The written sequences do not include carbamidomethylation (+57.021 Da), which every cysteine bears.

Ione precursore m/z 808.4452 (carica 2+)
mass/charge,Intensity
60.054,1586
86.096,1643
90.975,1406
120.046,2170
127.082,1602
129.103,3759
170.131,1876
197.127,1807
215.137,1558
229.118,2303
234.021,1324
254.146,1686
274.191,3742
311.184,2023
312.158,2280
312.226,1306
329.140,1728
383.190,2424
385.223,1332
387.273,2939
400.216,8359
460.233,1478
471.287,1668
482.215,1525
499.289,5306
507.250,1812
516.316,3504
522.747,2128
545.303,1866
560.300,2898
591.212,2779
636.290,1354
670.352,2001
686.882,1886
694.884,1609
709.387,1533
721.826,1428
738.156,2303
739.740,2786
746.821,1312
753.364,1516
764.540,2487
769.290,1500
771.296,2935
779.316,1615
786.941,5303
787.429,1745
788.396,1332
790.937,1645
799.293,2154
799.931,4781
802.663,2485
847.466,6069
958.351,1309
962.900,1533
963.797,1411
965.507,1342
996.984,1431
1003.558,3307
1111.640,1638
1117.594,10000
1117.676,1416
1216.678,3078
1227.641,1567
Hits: {"VEK(carb)VNGVSMIELVR": "fairly confident, 85%", "(carb)-VEKVNGVSMIELVR": "doubtful, 5%"}
Calculated mass: 1614.8763 Da | Cleavages seen: 9 of 13 | Source protein: Small ribosomal subunit protein uS12 (rps12, I3R1G7) | Location: 121-134 | Residues whose order the peaks leave open: V1-E2, S8-I10, V13-R14
Fragment ions, assuming the first: 86.096: immonium L/I, 229.118: b2, 274.191: y2, 383.190: b3-17, 387.273: y3, 400.216: b3, 499.289: b4, 516.316: y4, 670.352: b6, 799.931: p-17^2+, 847.466: y7, 1003.558: y9, 1117.594: y10, 1216.678: y11

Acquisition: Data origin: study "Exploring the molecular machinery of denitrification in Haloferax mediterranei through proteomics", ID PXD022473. Organism of origin: Haloferax mediterranei ATCC 33500. Conditions of this sample: strain: R-4 (ATCC 33500); material: membrane fraction (detergent micelles); genotype: wild type; treatment: anaerobic with 50 mM nitrate (denitrifying); time: 6 days anaerobic incubation; medium: 20% salt water with 0.5% yeast extract; extract: Triton X-100 solubilised membrane proteins; method: reversed-phase peptide LC, positive ESI QTOF, Auto MS/MS. The digestion used trypsin. Fragmentation was done with CID.